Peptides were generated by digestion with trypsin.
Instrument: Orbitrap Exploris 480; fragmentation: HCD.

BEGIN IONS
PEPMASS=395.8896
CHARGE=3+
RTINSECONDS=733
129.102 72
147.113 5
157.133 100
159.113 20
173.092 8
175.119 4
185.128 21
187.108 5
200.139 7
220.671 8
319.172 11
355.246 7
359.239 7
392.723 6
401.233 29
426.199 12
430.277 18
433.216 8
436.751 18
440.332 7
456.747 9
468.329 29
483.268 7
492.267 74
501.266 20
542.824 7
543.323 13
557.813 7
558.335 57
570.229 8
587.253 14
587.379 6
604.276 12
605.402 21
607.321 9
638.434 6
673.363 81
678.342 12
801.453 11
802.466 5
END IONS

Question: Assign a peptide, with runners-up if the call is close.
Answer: AIEAKDGAALRA
Estimated confidence: 0.90
Alternatives: none in contention

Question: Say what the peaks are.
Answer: a2 = 157.133, b2 = 185.128, int. AK = 200.139, y3 = 359.239, y8-NH3^2 = 392.723, y8^2 = 401.233, y4 = 430.277, y9^2 = 436.751, y10-H2O^2 = 492.267, y10^2 = 501.266, y11^2 = 557.813, y6 = 558.335, y7 = 673.363, y8 = 801.453

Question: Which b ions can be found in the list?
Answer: b2.

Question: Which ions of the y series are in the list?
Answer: y3, y4, y6, y7, y8, y9, y10 and y11.

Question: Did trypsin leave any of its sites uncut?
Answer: 2, C-terminal to K5 and R11.

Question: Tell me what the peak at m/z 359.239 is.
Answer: For m/z 359.239, the assignment is y3: the last 3 residues (LRA), charge 1+.